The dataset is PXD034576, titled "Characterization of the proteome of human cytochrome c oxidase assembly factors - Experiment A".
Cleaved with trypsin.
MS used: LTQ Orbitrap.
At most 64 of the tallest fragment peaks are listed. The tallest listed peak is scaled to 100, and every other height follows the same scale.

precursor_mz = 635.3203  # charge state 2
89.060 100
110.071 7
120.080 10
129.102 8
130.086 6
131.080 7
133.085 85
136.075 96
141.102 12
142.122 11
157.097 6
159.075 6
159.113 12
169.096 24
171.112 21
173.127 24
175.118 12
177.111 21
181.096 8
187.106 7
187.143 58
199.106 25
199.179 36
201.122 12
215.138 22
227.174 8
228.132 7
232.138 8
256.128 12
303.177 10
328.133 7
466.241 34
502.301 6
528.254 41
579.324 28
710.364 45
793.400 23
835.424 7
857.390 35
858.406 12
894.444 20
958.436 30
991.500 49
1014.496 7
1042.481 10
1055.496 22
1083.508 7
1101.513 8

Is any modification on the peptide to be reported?
The answer is yes: oxidation on M5.

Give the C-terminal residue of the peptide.
R = arginine.

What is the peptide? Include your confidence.
- LTPTM(+15.99)MLYAGR	secure

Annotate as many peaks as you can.
mz,ion
136.075,imm. Y
171.112,TP-CO internal
175.118,y1
181.096,TP-H2O internal
187.143,a2
199.106,TP internal
215.138,b2
232.138,y2
303.177,y3
466.241,y4
528.254,y9++
579.324,y5
710.364,y6
793.400,y7-CH4SO
857.390,y7
894.444,y8-CH4SO
958.436,y8
991.500,y9-CH4SO
1055.496,y9

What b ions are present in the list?
b2.

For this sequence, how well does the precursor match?
Referenced to the computed m/z of 635.3201, the error is +0.3 ppm.

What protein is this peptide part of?
Branched-chain alpha-ketoacid dehydrogenase kinase (BCKDK, O14874), residues 70 to 80.